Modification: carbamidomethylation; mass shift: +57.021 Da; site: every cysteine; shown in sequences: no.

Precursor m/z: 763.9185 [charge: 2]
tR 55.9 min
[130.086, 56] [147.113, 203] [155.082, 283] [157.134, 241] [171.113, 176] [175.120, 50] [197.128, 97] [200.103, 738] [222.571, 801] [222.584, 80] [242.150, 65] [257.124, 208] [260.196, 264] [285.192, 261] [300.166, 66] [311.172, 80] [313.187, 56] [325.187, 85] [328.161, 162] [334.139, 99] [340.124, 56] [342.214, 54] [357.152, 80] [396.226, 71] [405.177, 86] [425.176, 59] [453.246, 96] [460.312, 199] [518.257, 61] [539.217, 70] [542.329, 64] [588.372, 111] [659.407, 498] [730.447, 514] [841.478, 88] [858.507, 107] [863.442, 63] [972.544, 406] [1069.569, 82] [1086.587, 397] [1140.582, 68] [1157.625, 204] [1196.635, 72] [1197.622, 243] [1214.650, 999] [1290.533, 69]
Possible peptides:
1. AGAIGANNQAAQSILK, almost certain, 99%
Chemical formula: C64H111N21O22; Precursor mass error: +0.8 ppm; Protein's organism: Cajanus cajan; Measured neutral mass: 1525.822 Da
Ion assignments:
mz,ion
130.086,y1-17
147.113,y1
171.113,IG internal
200.103,b3
242.150,GAI internal
260.196,y2
285.192,a4
313.187,b4
357.152,NNQ internal
460.312,y4
588.372,y5
659.407,y6
730.447,y7
841.478,y8-17
858.507,y8
972.544,y9
1069.569,y10-17
1086.587,y10
1157.625,y11
1196.635,y12-18
1197.622,y12-17
1214.650,y12

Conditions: The sample derives from Cajanus cajan. Conditions of this sample: material: leaf. Digestion of the proteins employed trypsin. Acquisition was done on Q Exactive HF.